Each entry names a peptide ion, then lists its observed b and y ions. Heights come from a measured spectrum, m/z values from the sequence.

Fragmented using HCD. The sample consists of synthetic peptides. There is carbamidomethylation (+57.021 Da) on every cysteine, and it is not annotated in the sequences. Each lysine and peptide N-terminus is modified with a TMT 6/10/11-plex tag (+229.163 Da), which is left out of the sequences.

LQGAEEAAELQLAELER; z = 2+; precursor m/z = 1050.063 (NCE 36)
MZ = 175.12, rel_int = 71, assignment = y1
MZ = 304.16, rel_int = 9, assignment = y2
MZ = 343.25, rel_int = 100, assignment = b1
MZ = 417.25, rel_int = 42, assignment = y3
MZ = 471.31, rel_int = 68, assignment = b2
MZ = 528.33, rel_int = 31, assignment = b3
MZ = 546.29, rel_int = 10, assignment = y4
MZ = 599.37, rel_int = 39, assignment = b4
MZ = 617.33, rel_int = 19, assignment = y5
MZ = 728.41, rel_int = 46, assignment = b5
MZ = 730.41, rel_int = 19, assignment = y6
MZ = 857.46, rel_int = 53, assignment = b6
MZ = 858.47, rel_int = 29, assignment = y7
MZ = 928.49, rel_int = 46, assignment = b7
MZ = 971.55, rel_int = 58, assignment = y8
MZ = 999.53, rel_int = 43, assignment = b8
MZ = 1100.59, rel_int = 30, assignment = y9
MZ = 1128.57, rel_int = 79, assignment = b9
MZ = 1171.63, rel_int = 29, assignment = y10
MZ = 1241.66, rel_int = 32, assignment = b10
MZ = 1242.67, rel_int = 52, assignment = y11
MZ = 1369.72, rel_int = 24, assignment = b11
MZ = 1371.71, rel_int = 41, assignment = y12
MZ = 1482.80, rel_int = 18, assignment = b12
MZ = 1500.75, rel_int = 28, assignment = y13
MZ = 1553.84, rel_int = 11, assignment = b13
MZ = 1571.79, rel_int = 18, assignment = y14
MZ = 1628.81, rel_int = 70, assignment = y15
MZ = 1682.88, rel_int = 10, assignment = b14
MZ = 1756.87, rel_int = 40, assignment = y16
MZ = 1925.01, rel_int = 18, assignment = b16

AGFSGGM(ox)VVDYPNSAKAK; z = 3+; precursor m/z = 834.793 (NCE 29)
MZ = 301.21, rel_int = 8, assignment = b1
MZ = 358.23, rel_int = 4, assignment = b2
MZ = 376.28, rel_int = 15, assignment = y1
MZ = 402.79, rel_int = 3, assignment = y3++
MZ = 438.31, rel_int = 7, assignment = y4++
MZ = 447.31, rel_int = 12, assignment = y2
MZ = 481.82, rel_int = 10, assignment = y5++
MZ = 505.30, rel_int = 9, assignment = b3
MZ = 538.85, rel_int = 3, assignment = y6++
MZ = 587.37, rel_int = 62, assignment = y7++
MZ = 592.33, rel_int = 8, assignment = b4
MZ = 649.35, rel_int = 4, assignment = b5
MZ = 668.90, rel_int = 100, assignment = y8++
MZ = 706.37, rel_int = 13, assignment = b6
MZ = 726.42, rel_int = 10, assignment = y9++
MZ = 775.95, rel_int = 8, assignment = y10++
MZ = 804.57, rel_int = 7, assignment = y3
MZ = 825.48, rel_int = 7, assignment = y11++
MZ = 853.41, rel_int = 18, assignment = b7
MZ = 875.61, rel_int = 5, assignment = y4
MZ = 952.48, rel_int = 11, assignment = b8
MZ = 956.02, rel_int = 2, assignment = y14++
MZ = 962.64, rel_int = 5, assignment = y5
MZ = 999.54, rel_int = 4, assignment = y15++
MZ = 1028.53, rel_int = 3, assignment = b16++
MZ = 1051.54, rel_int = 5, assignment = b9
MZ = 1064.05, rel_int = 3, assignment = b17++
MZ = 1073.07, rel_int = 3, assignment = y16++
MZ = 1076.68, rel_int = 9, assignment = y6
MZ = 1101.59, rel_int = 3, assignment = y17++
MZ = 1166.57, rel_int = 32, assignment = b10
MZ = 1329.63, rel_int = 9, assignment = b11
MZ = 1336.80, rel_int = 9, assignment = y8
MZ = 1451.83, rel_int = 10, assignment = y9
MZ = 1550.89, rel_int = 4, assignment = y10

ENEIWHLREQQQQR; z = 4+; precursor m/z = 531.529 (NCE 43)
MZ = 175.12, rel_int = 26, assignment = y1
MZ = 303.18, rel_int = 6, assignment = y2
MZ = 359.21, rel_int = 26, assignment = b1
MZ = 408.22, rel_int = 5, assignment = y9+++
MZ = 431.24, rel_int = 7, assignment = y3
MZ = 473.26, rel_int = 58, assignment = b2
MZ = 486.75, rel_int = 8, assignment = y7++
MZ = 519.76, rel_int = 1, assignment = b6++
MZ = 522.27, rel_int = 5, assignment = b10+++
MZ = 543.29, rel_int = 34, assignment = y8++
MZ = 559.29, rel_int = 6, assignment = y4
MZ = 576.31, rel_int = 2, assignment = b7++
MZ = 602.30, rel_int = 100, assignment = b3
MZ = 611.82, rel_int = 48, assignment = y9++
MZ = 704.86, rel_int = 34, assignment = y10++
MZ = 715.38, rel_int = 21, assignment = b4
MZ = 761.41, rel_int = 3, assignment = y11++
MZ = 816.40, rel_int = 9, assignment = y6
MZ = 901.46, rel_int = 3, assignment = b5

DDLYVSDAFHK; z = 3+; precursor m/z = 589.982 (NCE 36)
MZ = 257.17, rel_int = 87, assignment = y2++
MZ = 330.71, rel_int = 18, assignment = y3++
MZ = 345.20, rel_int = 5, assignment = b1
MZ = 366.22, rel_int = 13, assignment = y4++
MZ = 376.28, rel_int = 91, assignment = y1
MZ = 423.74, rel_int = 2, assignment = y5++
MZ = 460.22, rel_int = 26, assignment = b2
MZ = 467.25, rel_int = 7, assignment = y6++
MZ = 513.33, rel_int = 76, assignment = y2
MZ = 516.79, rel_int = 2, assignment = y7++
MZ = 573.31, rel_int = 62, assignment = b3
MZ = 660.40, rel_int = 25, assignment = y3
MZ = 731.44, rel_int = 12, assignment = y4
MZ = 736.37, rel_int = 100, assignment = b4
MZ = 835.44, rel_int = 24, assignment = b5
MZ = 846.47, rel_int = 9, assignment = y5
MZ = 922.47, rel_int = 5, assignment = b6
MZ = 933.50, rel_int = 18, assignment = y6
MZ = 1032.57, rel_int = 4, assignment = y7
MZ = 1037.50, rel_int = 45, assignment = b7
MZ = 1108.54, rel_int = 25, assignment = b8
MZ = 1255.60, rel_int = 9, assignment = b9

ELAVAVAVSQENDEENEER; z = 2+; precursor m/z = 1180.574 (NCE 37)
MZ = 175.12, rel_int = 21, assignment = y1
MZ = 304.16, rel_int = 21, assignment = y2
MZ = 359.21, rel_int = 64, assignment = b1
MZ = 433.20, rel_int = 4, assignment = y3
MZ = 472.30, rel_int = 62, assignment = b2
MZ = 543.33, rel_int = 100, assignment = b3
MZ = 547.25, rel_int = 17, assignment = y4
MZ = 642.40, rel_int = 73, assignment = b4
MZ = 676.29, rel_int = 13, assignment = y5
MZ = 713.44, rel_int = 71, assignment = b5
MZ = 805.33, rel_int = 42, assignment = y6
MZ = 812.51, rel_int = 41, assignment = b6
MZ = 883.55, rel_int = 30, assignment = b7
MZ = 920.36, rel_int = 5, assignment = y7
MZ = 982.61, rel_int = 10, assignment = b8
MZ = 1034.40, rel_int = 9, assignment = y8
MZ = 1069.65, rel_int = 3, assignment = b9
MZ = 1163.44, rel_int = 3, assignment = y9
MZ = 1378.54, rel_int = 13, assignment = y11
MZ = 1477.60, rel_int = 6, assignment = y12
MZ = 1548.64, rel_int = 9, assignment = y13
MZ = 1647.71, rel_int = 3, assignment = y14
MZ = 1718.75, rel_int = 5, assignment = y15
MZ = 1817.81, rel_int = 2, assignment = y16

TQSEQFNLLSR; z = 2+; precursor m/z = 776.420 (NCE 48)
MZ = 175.12, rel_int = 100, assignment = y1
MZ = 262.15, rel_int = 27, assignment = y2
MZ = 331.22, rel_int = 58, assignment = b1
MZ = 459.28, rel_int = 59, assignment = b2
MZ = 488.32, rel_int = 16, assignment = y4
MZ = 546.31, rel_int = 51, assignment = b3
MZ = 602.36, rel_int = 8, assignment = y5
MZ = 675.35, rel_int = 81, assignment = b4
MZ = 803.41, rel_int = 85, assignment = b5
MZ = 877.49, rel_int = 8, assignment = y7
MZ = 950.48, rel_int = 20, assignment = b6
MZ = 1064.52, rel_int = 22, assignment = b7
MZ = 1093.56, rel_int = 8, assignment = y9
MZ = 1377.72, rel_int = 7, assignment = b10

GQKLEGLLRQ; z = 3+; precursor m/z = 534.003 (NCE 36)
MZ = 147.08, rel_int = 14, assignment = y1
MZ = 287.19, rel_int = 7, assignment = b1
MZ = 303.18, rel_int = 3, assignment = y2
MZ = 386.76, rel_int = 15, assignment = b3++
MZ = 415.25, rel_int = 7, assignment = b2
MZ = 416.26, rel_int = 4, assignment = y3
MZ = 443.30, rel_int = 13, assignment = b4++
MZ = 507.82, rel_int = 41, assignment = b5++
MZ = 529.35, rel_int = 4, assignment = y4
MZ = 536.33, rel_int = 90, assignment = b6++
MZ = 586.37, rel_int = 34, assignment = y5
MZ = 592.87, rel_int = 100, assignment = b7++
MZ = 593.38, rel_int = 61, assignment = y8++
MZ = 649.42, rel_int = 66, assignment = b8++
MZ = 657.41, rel_int = 31, assignment = y9++
MZ = 715.41, rel_int = 20, assignment = y6
MZ = 727.47, rel_int = 6, assignment = b9++
MZ = 828.49, rel_int = 13, assignment = y7
MZ = 1185.75, rel_int = 3, assignment = y8

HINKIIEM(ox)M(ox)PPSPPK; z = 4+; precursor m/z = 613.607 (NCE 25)
MZ = 237.17, rel_int = 1, assignment = y2++
MZ = 285.69, rel_int = 37, assignment = y3++
MZ = 355.57, rel_int = 1, assignment = b5+++
MZ = 367.23, rel_int = 1, assignment = b1
MZ = 376.28, rel_int = 11, assignment = y1
MZ = 377.74, rel_int = 4, assignment = y5++
MZ = 393.27, rel_int = 2, assignment = b6+++
MZ = 426.26, rel_int = 80, assignment = y6++
MZ = 436.28, rel_int = 7, assignment = b7+++
MZ = 473.33, rel_int = 23, assignment = y2
MZ = 476.31, rel_int = 3, assignment = b4++
MZ = 485.29, rel_int = 42, assignment = b8+++
MZ = 499.78, rel_int = 2, assignment = y7++
MZ = 532.85, rel_int = 8, assignment = b5++
MZ = 534.30, rel_int = 59, assignment = b9+++
MZ = 566.65, rel_int = 7, assignment = b10+++
MZ = 570.38, rel_int = 74, assignment = y3
MZ = 573.30, rel_int = 1, assignment = y8++
MZ = 589.39, rel_int = 15, assignment = b6++
MZ = 599.01, rel_int = 2, assignment = b11+++
MZ = 628.02, rel_int = 22, assignment = b12+++
MZ = 653.92, rel_int = 11, assignment = b7++
MZ = 657.41, rel_int = 13, assignment = y4
MZ = 660.37, rel_int = 2, assignment = b13+++
MZ = 727.43, rel_int = 29, assignment = b8++
MZ = 754.47, rel_int = 23, assignment = y5
MZ = 800.95, rel_int = 100, assignment = b9++
MZ = 849.48, rel_int = 1, assignment = b10++
MZ = 851.52, rel_int = 23, assignment = y6
MZ = 941.52, rel_int = 15, assignment = b12++

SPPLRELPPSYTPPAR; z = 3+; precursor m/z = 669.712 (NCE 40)
MZ = 175.12, rel_int = 99, assignment = y1
MZ = 220.63, rel_int = 2, assignment = y4++
MZ = 246.16, rel_int = 4, assignment = y2
MZ = 317.20, rel_int = 63, assignment = b1
MZ = 343.21, rel_int = 8, assignment = y3
MZ = 390.75, rel_int = 36, assignment = b5++
MZ = 414.26, rel_int = 9, assignment = b2
MZ = 440.26, rel_int = 54, assignment = y4
MZ = 444.73, rel_int = 11, assignment = y8++
MZ = 455.27, rel_int = 33, assignment = b6++
MZ = 493.26, rel_int = 33, assignment = y9++
MZ = 511.31, rel_int = 2, assignment = b3
MZ = 511.81, rel_int = 33, assignment = b7++
MZ = 541.31, rel_int = 13, assignment = y5
MZ = 560.34, rel_int = 14, assignment = b8++
MZ = 608.87, rel_int = 5, assignment = b9++
MZ = 624.39, rel_int = 26, assignment = b4
MZ = 652.38, rel_int = 41, assignment = b10++
MZ = 692.37, rel_int = 3, assignment = y12++
MZ = 704.37, rel_int = 15, assignment = y6
MZ = 733.91, rel_int = 27, assignment = b11++
MZ = 784.44, rel_int = 28, assignment = b12++
MZ = 791.40, rel_int = 21, assignment = y7
MZ = 797.44, rel_int = 8, assignment = y14++
MZ = 832.96, rel_int = 3, assignment = b13++
MZ = 845.97, rel_int = 44, assignment = y15++
MZ = 888.46, rel_int = 64, assignment = y8
MZ = 909.54, rel_int = 7, assignment = b6
MZ = 917.01, rel_int = 13, assignment = b15++
MZ = 985.51, rel_int = 100, assignment = y9
MZ = 1022.62, rel_int = 9, assignment = b7
MZ = 1098.59, rel_int = 22, assignment = y10
MZ = 1227.64, rel_int = 16, assignment = y11
MZ = 1383.74, rel_int = 5, assignment = y12
MZ = 1567.87, rel_int = 3, assignment = b12

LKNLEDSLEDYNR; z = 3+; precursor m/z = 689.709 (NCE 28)
MZ = 175.12, rel_int = 23, assignment = y1
MZ = 289.16, rel_int = 3, assignment = y2
MZ = 343.25, rel_int = 9, assignment = b1
MZ = 350.76, rel_int = 8, assignment = b2++
MZ = 407.78, rel_int = 19, assignment = b3++
MZ = 452.23, rel_int = 75, assignment = y3
MZ = 464.32, rel_int = 19, assignment = b4++
MZ = 528.84, rel_int = 29, assignment = b5++
MZ = 567.25, rel_int = 16, assignment = y4
MZ = 586.36, rel_int = 87, assignment = b6++
MZ = 629.87, rel_int = 35, assignment = b7++
MZ = 686.42, rel_int = 20, assignment = b8++
MZ = 696.29, rel_int = 9, assignment = y5
MZ = 700.51, rel_int = 1, assignment = b2
MZ = 750.94, rel_int = 23, assignment = b9++
MZ = 808.45, rel_int = 100, assignment = b10++
MZ = 809.38, rel_int = 6, assignment = y6
MZ = 814.56, rel_int = 2, assignment = b3
MZ = 862.94, rel_int = 14, assignment = y12++
MZ = 889.98, rel_int = 8, assignment = b11++
MZ = 896.41, rel_int = 49, assignment = y7
MZ = 947.00, rel_int = 22, assignment = b12++
MZ = 1011.44, rel_int = 19, assignment = y8
MZ = 1056.68, rel_int = 2, assignment = b5
MZ = 1140.48, rel_int = 14, assignment = y9
MZ = 1171.71, rel_int = 2, assignment = b6
MZ = 1253.56, rel_int = 6, assignment = y10
MZ = 1258.74, rel_int = 2, assignment = b7
MZ = 1367.61, rel_int = 7, assignment = y11

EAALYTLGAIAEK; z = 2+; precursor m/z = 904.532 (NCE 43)
MZ = 359.21, rel_int = 61, assignment = b1
MZ = 376.28, rel_int = 44, assignment = y1
MZ = 430.25, rel_int = 70, assignment = b2
MZ = 501.29, rel_int = 100, assignment = b3
MZ = 505.32, rel_int = 18, assignment = y2
MZ = 576.36, rel_int = 26, assignment = y3
MZ = 614.37, rel_int = 53, assignment = b4
MZ = 689.44, rel_int = 9, assignment = y4
MZ = 760.48, rel_int = 5, assignment = y5
MZ = 777.43, rel_int = 22, assignment = b5
MZ = 817.50, rel_int = 12, assignment = y6
MZ = 878.48, rel_int = 12, assignment = b6
MZ = 930.58, rel_int = 5, assignment = y7
MZ = 991.57, rel_int = 3, assignment = b7
MZ = 1031.63, rel_int = 5, assignment = y8
MZ = 1048.59, rel_int = 9, assignment = b8
MZ = 1119.62, rel_int = 5, assignment = b9
MZ = 1194.69, rel_int = 3, assignment = y9
MZ = 1232.71, rel_int = 1, assignment = b10
MZ = 1307.78, rel_int = 1, assignment = y10

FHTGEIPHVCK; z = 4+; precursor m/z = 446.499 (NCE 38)
MZ = 257.65, rel_int = 27, assignment = b2++
MZ = 258.15, rel_int = 7, assignment = y4+++
MZ = 268.66, rel_int = 7, assignment = y2++
MZ = 308.18, rel_int = 12, assignment = b3++
MZ = 318.19, rel_int = 3, assignment = y3++
MZ = 336.69, rel_int = 12, assignment = b4++
MZ = 376.28, rel_int = 41, assignment = y1
MZ = 377.24, rel_int = 63, assignment = b1
MZ = 386.72, rel_int = 40, assignment = y4++
MZ = 401.21, rel_int = 69, assignment = b5++
MZ = 435.25, rel_int = 63, assignment = y5++
MZ = 457.75, rel_int = 19, assignment = b6++
MZ = 491.79, rel_int = 2, assignment = y6++
MZ = 506.28, rel_int = 5, assignment = b7++
MZ = 514.30, rel_int = 22, assignment = b2
MZ = 536.31, rel_int = 100, assignment = y2
MZ = 584.82, rel_int = 3, assignment = y8++
MZ = 615.35, rel_int = 2, assignment = b3
MZ = 635.37, rel_int = 42, assignment = y3
MZ = 672.37, rel_int = 2, assignment = b4
MZ = 772.43, rel_int = 7, assignment = y4
MZ = 801.41, rel_int = 13, assignment = b5
MZ = 869.49, rel_int = 10, assignment = y5
MZ = 914.49, rel_int = 5, assignment = b6

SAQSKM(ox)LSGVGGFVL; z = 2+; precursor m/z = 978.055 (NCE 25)
MZ = 317.20, rel_int = 4, assignment = b1
MZ = 388.24, rel_int = 2, assignment = b2
MZ = 516.30, rel_int = 4, assignment = b3
MZ = 610.86, rel_int = 4, assignment = b7++
MZ = 648.37, rel_int = 2, assignment = y7
MZ = 654.37, rel_int = 6, assignment = b8++
MZ = 682.88, rel_int = 4, assignment = b9++
MZ = 732.42, rel_int = 36, assignment = b10++
MZ = 735.40, rel_int = 2, assignment = y8
MZ = 760.93, rel_int = 12, assignment = b11++
MZ = 789.44, rel_int = 14, assignment = b12++
MZ = 862.97, rel_int = 62, assignment = b13++
MZ = 912.51, rel_int = 100, assignment = b14++
MZ = 960.59, rel_int = 4, assignment = b5
MZ = 1220.71, rel_int = 2, assignment = b7
MZ = 1307.74, rel_int = 2, assignment = b8